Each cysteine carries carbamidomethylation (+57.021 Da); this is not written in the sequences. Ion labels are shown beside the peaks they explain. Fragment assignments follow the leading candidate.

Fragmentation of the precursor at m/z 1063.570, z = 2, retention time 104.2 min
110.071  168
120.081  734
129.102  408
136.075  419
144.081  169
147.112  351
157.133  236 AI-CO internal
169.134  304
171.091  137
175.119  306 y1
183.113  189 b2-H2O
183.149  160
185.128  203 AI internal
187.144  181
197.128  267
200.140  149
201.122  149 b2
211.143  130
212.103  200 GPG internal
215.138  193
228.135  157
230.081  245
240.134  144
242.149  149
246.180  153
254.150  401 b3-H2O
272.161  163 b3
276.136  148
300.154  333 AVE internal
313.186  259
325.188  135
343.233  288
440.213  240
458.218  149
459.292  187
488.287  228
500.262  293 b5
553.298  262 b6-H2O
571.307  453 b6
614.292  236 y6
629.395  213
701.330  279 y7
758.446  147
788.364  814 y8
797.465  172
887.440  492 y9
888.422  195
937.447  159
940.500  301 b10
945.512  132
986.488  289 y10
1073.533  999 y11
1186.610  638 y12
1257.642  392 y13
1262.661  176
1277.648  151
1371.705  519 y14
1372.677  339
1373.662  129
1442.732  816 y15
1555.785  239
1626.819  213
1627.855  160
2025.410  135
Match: LSAVEAIANAISVVSSNGPGNR
Confidence: near certain
Modifications: none | Bonds covered: 15 of 21 | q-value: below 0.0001 | Protein: E3 ubiquitin-protein ligase UBR5 (UBR5, O95071) | Position in protein: 956-977 | Organism: Homo sapiens | Observed mass: 2125.125 Da | Order not shown by the fragments: L1-S2, V4-E5, N17-N21

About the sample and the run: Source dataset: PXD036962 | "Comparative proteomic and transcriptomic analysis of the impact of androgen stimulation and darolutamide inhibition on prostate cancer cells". This one is from Homo sapiens. Sample conditions: strain: VCaP; material: prostate cancer cell line. Peptides were produced with trypsin as the protease. Instrument and fragmentation method: Q Exactive Plus, HCD.